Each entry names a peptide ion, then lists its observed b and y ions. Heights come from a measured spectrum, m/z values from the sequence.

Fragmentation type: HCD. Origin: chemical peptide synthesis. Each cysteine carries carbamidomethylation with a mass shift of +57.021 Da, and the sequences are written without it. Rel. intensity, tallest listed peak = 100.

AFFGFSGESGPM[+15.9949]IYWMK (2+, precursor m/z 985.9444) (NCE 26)
* 147.113=26 "y1"
* 219.113=13 "b2"
* 278.153=23 "y2"
* 423.203=31 "b4"
* 464.233=41 "y3"
* 570.271=14 "b5"
* 627.296=40 "y4"
* 774.847=11 "y13++"
* 843.367=11 "b8"
* 876.892=56 "y15++"
* 984.468=27 "y7"
* 1041.490=51 "y8"
* 1128.522=64 "y9"
* 1314.586=65 "y11"
* 1401.618=100 "y12"
* 1605.708=32 "y14"

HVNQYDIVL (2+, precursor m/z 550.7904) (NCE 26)
* 132.102=14 "y1"
* 231.170=22 "y2"
* 321.653=5 "b5++"
* 379.167=14 "b6++"
* 435.709=4 "b7++"
* 479.236=7 "b4"
* 642.299=4 "b5"
* 757.326=62 "b6"
* 870.410=100 "b7"
* 969.479=16 "b8"

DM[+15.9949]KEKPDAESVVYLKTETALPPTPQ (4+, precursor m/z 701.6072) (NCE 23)
* 147.076=29 "y1"
* 244.129=100 "y2"
* 539.282=27 "y5"
* 623.785=6 "b11++"
* 673.319=18 "b12++"
* 694.342=4 "b18+++"
* 718.021=9 "b19+++"
* 754.851=4 "b13++"
* 755.715=12 "b20+++"
* 788.066=3 "b21+++"
* 811.393=9 "b14++"
* 820.417=3 "b22+++"
* 854.100=3 "b23+++"
* 875.440=3 "b15++"
* 886.451=4 "b24+++"
* 1060.462=3 "b9"
* 1076.528=18 "b19++"
* 1133.070=62 "b20++"

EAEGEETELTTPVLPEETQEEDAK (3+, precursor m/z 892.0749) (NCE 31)
* 147.113=8 "y1"
* 201.087=17 "b2"
* 218.150=15 "y2"
* 330.130=6 "b3"
* 462.219=9 "y4"
* 516.194=4 "b5"
* 588.257=30 "y10++"
* 591.262=10 "y5"
* 644.799=6 "y11++"
* 719.321=7 "y6"
* 820.368=13 "y7"
* 875.326=6 "b8"
* 949.411=11 "y8"
* 1078.453=13 "y9"
* 1175.506=100 "y10"
* 1288.590=16 "y11"
* 1387.659=7 "y12"

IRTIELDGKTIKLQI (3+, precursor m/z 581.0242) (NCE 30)
* 132.102=26 "y1"
* 186.124=20 "b3++"
* 260.160=10 "y2"
* 307.187=3 "b5++"
* 450.797=37 "y8++"
* 484.324=10 "b4"
* 501.340=9 "y4"
* 508.311=5 "y9++"
* 564.325=14 "b10++"
* 564.853=15 "y10++"
* 613.367=100 "b5"
* 614.424=3 "y5"
* 620.867=19 "b11++"
* 684.914=12 "b12++"
* 715.471=35 "y6"
* 726.451=16 "b6"
* 741.456=33 "b13++"
* 805.485=23 "b14++"
* 841.478=54 "b7"
* 898.499=16 "b8"

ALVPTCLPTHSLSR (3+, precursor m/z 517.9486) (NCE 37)
* 175.119=24 "y1"
* 185.128=47 "b2"
* 300.167=4 "y5++"
* 375.235=3 "y3"
* 399.217=15 "y7++"
* 462.267=13 "y4"
* 586.298=13 "y10++"
* 599.326=12 "y5"
* 634.824=16 "y11++"
* 700.374=4 "y6"
* 797.426=100 "y7"
* 910.510=15 "y8"
* 1070.541=13 "y9"
* 1171.589=9 "y10"

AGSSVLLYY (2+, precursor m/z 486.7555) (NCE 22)
* 182.081=100 "y1"
* 345.145=40 "y2"
* 458.229=12 "y3"
* 571.313=14 "y4"
* 628.366=17 "b7"
* 791.430=17 "b8"

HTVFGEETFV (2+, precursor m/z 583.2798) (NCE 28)
* 118.086=17 "y1"
* 239.114=10 "b2"
* 265.155=58 "y2"
* 271.640=1 "b5++"
* 336.161=5 "b6++"
* 338.182=12 "b3"
* 366.202=3 "y3"
* 400.682=6 "b7++"
* 451.206=15 "b8++"
* 485.251=21 "b4"
* 542.272=11 "b5"
* 671.315=50 "b6"
* 800.357=63 "b7"
* 901.405=100 "b8"
* 1048.473=20 "b9"

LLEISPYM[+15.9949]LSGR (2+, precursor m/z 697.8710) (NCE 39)
* 175.119=13 "y1"
* 227.175=100 "b2"
* 232.140=7 "y2"
* 319.172=11 "y3"
* 356.218=35 "b3"
* 371.681=3 "y6++"
* 420.208=14 "y7++"
* 432.257=16 "y4"
* 463.724=3 "y8++"
* 579.292=8 "y5"
* 742.355=9 "y6"
* 839.408=25 "y7"
* 926.440=23 "y8"
* 1039.524=9 "y9"
* 1168.567=7 "y10"

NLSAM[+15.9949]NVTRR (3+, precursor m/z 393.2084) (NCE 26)
* 175.119=6 "y1"
* 216.638=1 "y3++"
* 228.134=8 "b2"
* 266.172=1 "y4++"
* 323.193=6 "y5++"
* 396.711=7 "y6++"
* 432.229=21 "y7++"
* 475.745=100 "y8++"
* 532.287=10 "y9++"